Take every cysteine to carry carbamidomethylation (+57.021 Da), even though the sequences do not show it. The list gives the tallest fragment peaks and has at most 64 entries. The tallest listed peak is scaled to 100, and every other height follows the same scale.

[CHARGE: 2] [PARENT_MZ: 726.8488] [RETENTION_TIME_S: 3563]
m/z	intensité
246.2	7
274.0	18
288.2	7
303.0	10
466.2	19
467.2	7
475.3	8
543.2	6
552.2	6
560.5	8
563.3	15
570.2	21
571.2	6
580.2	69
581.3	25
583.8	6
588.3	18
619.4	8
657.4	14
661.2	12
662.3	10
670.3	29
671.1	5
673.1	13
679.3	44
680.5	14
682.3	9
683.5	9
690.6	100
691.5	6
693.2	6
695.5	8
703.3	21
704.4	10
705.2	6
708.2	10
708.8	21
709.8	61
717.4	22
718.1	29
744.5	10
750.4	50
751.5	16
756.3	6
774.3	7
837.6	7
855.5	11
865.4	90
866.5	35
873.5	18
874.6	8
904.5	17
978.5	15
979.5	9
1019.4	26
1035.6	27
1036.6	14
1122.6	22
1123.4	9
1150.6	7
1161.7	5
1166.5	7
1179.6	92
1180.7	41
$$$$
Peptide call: LCGSGLDAVNYGAR
Certainty: 99%
Not ruled out: none in contention
PTMs: only the fixed ones | Chemical formula: C60H97N19O21S | Calculated mass: 1451.6827 Da | Precursor error: +0.2 ppm | Explained intensity: 65% | Backbone bonds with an ion: 11 of 13 | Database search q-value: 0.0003 | Species: Thermaerobacillus caldiproteolyticus | Precursor neutral mass: 1451.683 Da
Peak assignments: 466.2 is y4; 580.2 is y5; 679.3 is y6; 750.4 is y7; 865.4 is y8; 978.5 is y9; 1035.6 is y10; 1122.6 is y11; 1179.6 is y12; 670.3 is y13++; 274.0 is b2; 475.3 is b5; 588.3 is b6; 703.3 is b7; 774.3 is b8; 873.5 is b9; 1150.6 is b11; 563.3 is y5-NH3; 1161.7 is y12-H2O; 570.2 is b6-H2O; 756.3 is b8-H2O; 855.5 is b9-H2O; 303.0 is y3 or a3; 718.1 is prec-H2O++; 467.2 is y4 13C; 581.3 is y5 13C; 704.4 is b7 13C; 751.5 is y7 13C; 866.5 is y8 13C; 874.6 is b9 13C; 979.5 is y9 13C; 1036.6 is y10 13C; 1123.4 is y11 13C; 1180.7 is y12 13C

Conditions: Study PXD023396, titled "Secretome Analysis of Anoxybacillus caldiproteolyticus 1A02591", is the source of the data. The sample was taken from Thermaerobacillus caldiproteolyticus. The sample: strain: 1A02591; material: culture supernatant (secretome); medium: casein medium (0.3% casein, 0.2% yeast extract, artificial seawater, pH 7.5); time: 12 h growth at 55°C; extract: TCA/acetone precipitated proteins, trypsin digest; genome: JAEILW000000000. The proteins were cleaved with trypsin. Mass spectrometer LTQ Orbitrap Elite, fragmentation CID. MS2 resolution: low (0.5 m/z tolerance).